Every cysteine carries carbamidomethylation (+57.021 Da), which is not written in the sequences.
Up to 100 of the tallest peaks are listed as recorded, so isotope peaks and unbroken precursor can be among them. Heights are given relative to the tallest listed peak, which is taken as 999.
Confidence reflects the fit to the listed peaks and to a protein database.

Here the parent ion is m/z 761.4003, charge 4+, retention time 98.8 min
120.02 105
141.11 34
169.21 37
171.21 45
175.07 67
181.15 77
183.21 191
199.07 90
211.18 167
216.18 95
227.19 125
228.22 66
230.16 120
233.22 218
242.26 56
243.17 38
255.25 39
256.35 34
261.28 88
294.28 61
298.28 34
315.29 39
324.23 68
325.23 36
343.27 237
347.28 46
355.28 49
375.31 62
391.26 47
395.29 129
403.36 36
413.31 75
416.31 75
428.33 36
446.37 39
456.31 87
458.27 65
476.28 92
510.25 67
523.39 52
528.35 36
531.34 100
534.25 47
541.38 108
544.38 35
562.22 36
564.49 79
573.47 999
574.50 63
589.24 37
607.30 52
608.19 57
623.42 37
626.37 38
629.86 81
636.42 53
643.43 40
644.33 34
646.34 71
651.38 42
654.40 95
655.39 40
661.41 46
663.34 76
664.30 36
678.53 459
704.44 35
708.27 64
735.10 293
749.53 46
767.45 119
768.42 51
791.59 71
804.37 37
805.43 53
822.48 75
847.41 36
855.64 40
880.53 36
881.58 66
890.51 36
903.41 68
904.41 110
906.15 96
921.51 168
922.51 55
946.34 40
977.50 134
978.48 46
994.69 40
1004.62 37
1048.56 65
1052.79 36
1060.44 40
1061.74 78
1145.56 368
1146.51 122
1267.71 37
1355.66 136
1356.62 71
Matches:
1. FINTMSQVPTITQLLPLPASEDDDLKR | near certain
PTMs: none
Precursor error: -0.7 ppm
Explained intensity: 53%
Bonds covered: 20 of 26
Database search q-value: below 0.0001
Order not shown by the fragments: F1-I2, S6-Q7, P9-I11, E21-D22, L25-K26
Marked peaks: 120.02 = imm. F, 175.07 = y1, 233.22 = a2, 261.28 = b2, 347.28 = a3, 375.31 = b3, 416.31 = y3, 458.27 = b4-H2O, 476.28 = b4, 531.34 = y4, 573.47 = y10 2+, 607.30 = b5, 629.86 = y11 2+, 646.34 = y5, 678.53 = y12 2+, 735.10 = y13 2+, 791.59 = y14 2+, 804.37 = b7-H2O, 822.48 = b7, 855.64 = y15 2+, 890.51 = y7, 903.41 = b8-H2O, 904.41 = b8-NH3, 906.15 = y16 2+, 921.51 = b8, 922.51 = b8 isotope, 977.50 = y8, 978.48 = y8 isotope, 1048.56 = y9, 1061.74 = y19 2+, 1145.56 = y10, 1146.51 = y10 isotope, 1355.66 = y12, 1356.62 = y12 isotope

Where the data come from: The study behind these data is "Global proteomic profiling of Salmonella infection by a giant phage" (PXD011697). Sample details: organism: Salmonella enterica serovar Typhimurium; material: cells; medium: M9CA medium with glucose. The peptides result from digestion with trypsin. Instrument for these spectra: Orbitrap Fusion Lumos. Fragment m/z values are accurate only to about 0.5.